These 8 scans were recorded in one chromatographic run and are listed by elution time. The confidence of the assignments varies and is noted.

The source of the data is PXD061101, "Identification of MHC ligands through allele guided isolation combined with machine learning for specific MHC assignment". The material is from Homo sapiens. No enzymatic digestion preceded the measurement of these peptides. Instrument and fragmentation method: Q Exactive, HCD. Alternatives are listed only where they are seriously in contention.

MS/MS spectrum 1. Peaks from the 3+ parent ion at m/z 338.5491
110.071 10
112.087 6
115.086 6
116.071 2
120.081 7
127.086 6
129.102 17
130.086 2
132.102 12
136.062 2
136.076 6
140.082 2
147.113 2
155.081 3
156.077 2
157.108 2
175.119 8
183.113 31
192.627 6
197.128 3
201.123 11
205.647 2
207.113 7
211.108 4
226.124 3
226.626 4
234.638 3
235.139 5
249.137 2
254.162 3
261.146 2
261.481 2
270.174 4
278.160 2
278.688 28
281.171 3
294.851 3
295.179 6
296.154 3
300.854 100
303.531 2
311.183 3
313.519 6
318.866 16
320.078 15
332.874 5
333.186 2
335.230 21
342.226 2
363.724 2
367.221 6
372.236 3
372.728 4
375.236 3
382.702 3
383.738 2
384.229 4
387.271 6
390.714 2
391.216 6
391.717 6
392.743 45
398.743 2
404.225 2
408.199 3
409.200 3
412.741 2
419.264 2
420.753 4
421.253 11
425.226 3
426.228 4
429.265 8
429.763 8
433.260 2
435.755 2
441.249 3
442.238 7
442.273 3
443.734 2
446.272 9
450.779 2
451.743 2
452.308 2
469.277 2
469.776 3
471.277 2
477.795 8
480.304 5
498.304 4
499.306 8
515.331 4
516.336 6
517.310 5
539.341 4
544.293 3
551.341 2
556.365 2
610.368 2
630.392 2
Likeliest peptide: unassigned

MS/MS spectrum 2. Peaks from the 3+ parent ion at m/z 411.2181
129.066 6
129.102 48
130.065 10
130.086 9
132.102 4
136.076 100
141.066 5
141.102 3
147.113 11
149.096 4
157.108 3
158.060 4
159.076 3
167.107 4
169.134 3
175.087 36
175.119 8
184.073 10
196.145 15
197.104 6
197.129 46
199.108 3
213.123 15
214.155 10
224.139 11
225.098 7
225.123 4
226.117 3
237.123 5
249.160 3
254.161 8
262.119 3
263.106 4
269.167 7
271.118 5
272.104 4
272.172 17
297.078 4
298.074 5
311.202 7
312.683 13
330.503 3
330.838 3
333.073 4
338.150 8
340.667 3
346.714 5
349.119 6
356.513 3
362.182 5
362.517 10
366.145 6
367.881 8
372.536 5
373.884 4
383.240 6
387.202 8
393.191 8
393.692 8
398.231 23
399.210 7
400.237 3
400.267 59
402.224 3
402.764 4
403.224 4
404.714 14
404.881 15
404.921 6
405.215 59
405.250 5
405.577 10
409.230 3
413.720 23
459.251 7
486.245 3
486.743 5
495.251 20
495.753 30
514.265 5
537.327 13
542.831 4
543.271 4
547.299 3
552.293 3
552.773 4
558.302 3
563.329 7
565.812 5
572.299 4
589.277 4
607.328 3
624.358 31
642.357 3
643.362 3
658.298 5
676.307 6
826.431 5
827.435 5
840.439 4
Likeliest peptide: no reliable match

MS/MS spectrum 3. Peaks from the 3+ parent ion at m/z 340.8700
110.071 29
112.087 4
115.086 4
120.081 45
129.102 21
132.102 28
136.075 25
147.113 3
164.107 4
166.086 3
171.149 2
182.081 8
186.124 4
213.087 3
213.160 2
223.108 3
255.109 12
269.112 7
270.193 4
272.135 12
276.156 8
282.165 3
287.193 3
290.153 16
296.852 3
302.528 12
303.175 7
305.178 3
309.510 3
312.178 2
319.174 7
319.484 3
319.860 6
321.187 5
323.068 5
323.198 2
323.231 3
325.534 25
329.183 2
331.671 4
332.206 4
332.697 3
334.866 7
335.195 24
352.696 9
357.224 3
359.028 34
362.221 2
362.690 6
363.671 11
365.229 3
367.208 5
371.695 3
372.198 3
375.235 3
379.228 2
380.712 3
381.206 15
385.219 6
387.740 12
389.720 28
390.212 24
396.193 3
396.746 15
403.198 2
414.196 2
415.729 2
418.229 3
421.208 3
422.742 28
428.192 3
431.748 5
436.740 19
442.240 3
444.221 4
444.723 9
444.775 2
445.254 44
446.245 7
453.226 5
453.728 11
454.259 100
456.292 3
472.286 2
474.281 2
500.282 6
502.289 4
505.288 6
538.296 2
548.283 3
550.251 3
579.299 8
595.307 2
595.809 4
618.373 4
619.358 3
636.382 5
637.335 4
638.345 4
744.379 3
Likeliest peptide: DRIYRGKL
Confidence in the match: 98%
Share of listed intensity explained: 29%; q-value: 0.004
Fragment annotation:
112.09: immonium R-NH3
132.10: y1
136.08: immonium Y
255.11: b2-NH3
272.14: b2
302.53: y7(3+)
334.87: precursor-H2O(3+)
335.20: precursor-NH3(3+)
352.70: b5(2+)
357.22: a3
367.21: b3-H2O
372.20: b6-H2O(2+)
375.24: y6(2+)
381.21: b6(2+)
385.22: b3
436.74: b7-NH3(2+)
444.78: y7-NH3(2+)
445.25: b7(2+)
456.29: y4-NH3
505.29: int. YRGK
548.28: b4
619.36: y5-NH3
636.38: y5
744.38: b6-NH3

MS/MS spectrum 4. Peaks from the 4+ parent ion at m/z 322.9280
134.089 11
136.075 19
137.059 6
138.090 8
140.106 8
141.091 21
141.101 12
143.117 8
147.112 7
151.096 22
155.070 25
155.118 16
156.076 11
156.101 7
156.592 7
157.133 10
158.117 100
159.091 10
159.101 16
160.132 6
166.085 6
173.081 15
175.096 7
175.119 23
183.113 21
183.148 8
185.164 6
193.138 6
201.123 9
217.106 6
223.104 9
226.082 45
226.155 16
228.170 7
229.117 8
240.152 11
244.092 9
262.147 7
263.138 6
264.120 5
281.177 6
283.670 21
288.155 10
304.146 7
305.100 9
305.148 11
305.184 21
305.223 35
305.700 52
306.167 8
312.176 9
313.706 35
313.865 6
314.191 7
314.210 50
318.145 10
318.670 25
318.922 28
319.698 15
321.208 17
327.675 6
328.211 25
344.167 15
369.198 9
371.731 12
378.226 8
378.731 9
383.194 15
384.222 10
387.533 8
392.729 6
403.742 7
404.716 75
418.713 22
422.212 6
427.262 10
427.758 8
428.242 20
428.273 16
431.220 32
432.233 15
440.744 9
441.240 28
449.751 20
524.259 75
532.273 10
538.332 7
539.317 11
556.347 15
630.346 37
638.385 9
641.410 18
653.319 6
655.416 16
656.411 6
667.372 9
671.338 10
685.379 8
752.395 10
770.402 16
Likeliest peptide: KLWERYTHR
Confidence in the match: 55%
Fragment annotation:
136.08: immonium Y
156.59: y2(2+)
159.09: immonium W
175.12: y1
312.18: y2
318.67: precursor-NH3(4+)
318.92: precursor-NH3(4+) isotope
387.53: y8(3+)
422.21: y6-H2O(2+)
428.27: b3
431.22: y6(2+)
524.26: y7(2+)

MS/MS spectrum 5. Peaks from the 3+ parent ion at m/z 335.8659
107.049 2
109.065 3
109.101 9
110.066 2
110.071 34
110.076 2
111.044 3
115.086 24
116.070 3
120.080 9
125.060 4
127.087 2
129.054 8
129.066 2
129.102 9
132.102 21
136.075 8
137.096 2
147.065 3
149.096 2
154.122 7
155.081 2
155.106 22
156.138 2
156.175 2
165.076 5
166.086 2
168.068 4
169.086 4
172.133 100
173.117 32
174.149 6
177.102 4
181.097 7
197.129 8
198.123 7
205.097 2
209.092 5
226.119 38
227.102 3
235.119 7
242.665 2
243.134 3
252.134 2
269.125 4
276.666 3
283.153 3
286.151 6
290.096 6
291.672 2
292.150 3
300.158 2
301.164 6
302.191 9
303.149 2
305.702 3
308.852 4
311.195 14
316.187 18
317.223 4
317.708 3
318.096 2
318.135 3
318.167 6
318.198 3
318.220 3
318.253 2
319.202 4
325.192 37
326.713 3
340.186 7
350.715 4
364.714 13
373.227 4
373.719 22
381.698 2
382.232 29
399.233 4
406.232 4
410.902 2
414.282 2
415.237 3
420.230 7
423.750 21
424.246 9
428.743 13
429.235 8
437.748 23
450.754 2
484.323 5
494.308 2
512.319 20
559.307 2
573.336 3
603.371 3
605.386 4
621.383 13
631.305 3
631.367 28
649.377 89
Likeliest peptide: ERLIHPQL
Confidence in the match: 95%
Share of listed intensity explained: 39%; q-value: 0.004
Fragment annotation:
110.07: immonium H
132.10: y1
243.13: y2-NH3
269.13: b2-NH3
286.15: b2
316.19: b5-H2O(2+)
325.19: b5(2+)
340.19: y3-NH3
364.71: b6-H2O(2+)
373.72: b6(2+)
399.23: b3
428.74: b7-H2O(2+)
429.24: b7-NH3(2+)
437.75: b7(2+)
484.32: a4
494.31: b4-H2O
512.32: b4
621.38: a5
631.37: b5-H2O
649.38: b5

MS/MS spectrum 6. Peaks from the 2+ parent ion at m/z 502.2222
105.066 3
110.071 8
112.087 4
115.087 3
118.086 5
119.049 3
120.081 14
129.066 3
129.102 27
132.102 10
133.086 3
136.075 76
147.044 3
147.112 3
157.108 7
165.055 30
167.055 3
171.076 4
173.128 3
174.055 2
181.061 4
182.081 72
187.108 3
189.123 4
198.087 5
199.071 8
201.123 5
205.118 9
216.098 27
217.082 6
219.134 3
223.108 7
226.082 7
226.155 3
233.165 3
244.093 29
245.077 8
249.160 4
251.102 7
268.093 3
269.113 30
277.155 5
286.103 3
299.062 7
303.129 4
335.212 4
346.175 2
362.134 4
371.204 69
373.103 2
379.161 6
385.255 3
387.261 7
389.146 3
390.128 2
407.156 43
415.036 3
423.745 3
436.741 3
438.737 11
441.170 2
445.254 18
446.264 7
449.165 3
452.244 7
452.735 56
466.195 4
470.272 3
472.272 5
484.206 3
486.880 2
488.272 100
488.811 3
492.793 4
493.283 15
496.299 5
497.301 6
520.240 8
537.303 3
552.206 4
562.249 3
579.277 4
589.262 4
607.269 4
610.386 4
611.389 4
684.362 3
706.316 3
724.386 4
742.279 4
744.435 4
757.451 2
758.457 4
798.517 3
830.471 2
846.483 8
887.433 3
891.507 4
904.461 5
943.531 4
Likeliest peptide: NEYLSQSY
Confidence in the match: 95%
Share of listed intensity explained: 34%; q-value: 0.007
Fragment annotation:
136.08: immonium Y
182.08: y1
216.10: a2
226.08: b2-H2O
244.09: b2
251.10: y2-H2O
269.11: y2
303.13: int. SQS
379.16: a3
389.15: b3-H2O
390.13: b3-NH3
407.16: b3
466.20: y4-H2O
484.21: y4
520.24: b4
579.28: y5-H2O
589.26: b5-H2O
607.27: b5

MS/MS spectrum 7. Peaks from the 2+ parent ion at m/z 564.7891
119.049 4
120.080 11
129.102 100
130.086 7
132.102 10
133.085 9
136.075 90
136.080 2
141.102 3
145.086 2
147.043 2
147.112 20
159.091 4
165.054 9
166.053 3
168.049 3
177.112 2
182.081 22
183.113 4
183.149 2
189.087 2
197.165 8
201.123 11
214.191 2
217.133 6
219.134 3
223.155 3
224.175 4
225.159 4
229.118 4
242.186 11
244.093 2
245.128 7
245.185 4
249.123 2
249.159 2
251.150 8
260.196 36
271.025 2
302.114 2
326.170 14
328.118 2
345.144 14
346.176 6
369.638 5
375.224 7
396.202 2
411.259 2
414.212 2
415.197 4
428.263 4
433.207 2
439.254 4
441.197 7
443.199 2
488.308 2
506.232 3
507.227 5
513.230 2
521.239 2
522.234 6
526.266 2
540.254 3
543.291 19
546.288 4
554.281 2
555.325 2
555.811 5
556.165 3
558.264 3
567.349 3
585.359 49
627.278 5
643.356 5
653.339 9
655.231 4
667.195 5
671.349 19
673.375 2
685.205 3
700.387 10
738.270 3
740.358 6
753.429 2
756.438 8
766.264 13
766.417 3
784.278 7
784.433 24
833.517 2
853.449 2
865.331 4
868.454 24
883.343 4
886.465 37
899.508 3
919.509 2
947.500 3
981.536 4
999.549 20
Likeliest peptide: HLYGSLLYY
Confidence in the match: 95%
Share of listed intensity explained: 26%; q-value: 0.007
Fragment annotation:
136.08: immonium Y
182.08: y1
223.16: a2
251.15: b2
345.14: y2
396.20: b3-H2O
414.21: b3
540.25: b5-H2O
558.26: b5
643.36: a6
653.34: b6-H2O
671.35: b6
756.44: a7
766.42: b7-H2O
784.43: b7
947.50: b8

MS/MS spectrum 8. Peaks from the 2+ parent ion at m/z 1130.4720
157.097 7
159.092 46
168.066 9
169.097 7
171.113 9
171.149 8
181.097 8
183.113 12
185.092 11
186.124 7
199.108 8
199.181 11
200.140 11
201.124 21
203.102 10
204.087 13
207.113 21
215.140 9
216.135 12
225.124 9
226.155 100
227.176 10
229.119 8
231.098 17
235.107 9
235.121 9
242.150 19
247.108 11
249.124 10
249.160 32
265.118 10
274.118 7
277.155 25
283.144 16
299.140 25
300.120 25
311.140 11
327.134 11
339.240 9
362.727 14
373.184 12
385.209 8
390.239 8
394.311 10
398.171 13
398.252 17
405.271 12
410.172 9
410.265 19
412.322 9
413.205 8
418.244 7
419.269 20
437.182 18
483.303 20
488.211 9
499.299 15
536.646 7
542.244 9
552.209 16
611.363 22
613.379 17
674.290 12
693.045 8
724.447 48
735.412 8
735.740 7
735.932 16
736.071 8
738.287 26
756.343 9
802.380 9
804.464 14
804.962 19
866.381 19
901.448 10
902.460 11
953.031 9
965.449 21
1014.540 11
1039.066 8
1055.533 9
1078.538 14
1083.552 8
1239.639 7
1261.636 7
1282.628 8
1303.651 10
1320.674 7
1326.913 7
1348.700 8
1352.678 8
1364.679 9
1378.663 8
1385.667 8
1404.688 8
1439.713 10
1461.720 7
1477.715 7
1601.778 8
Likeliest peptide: none found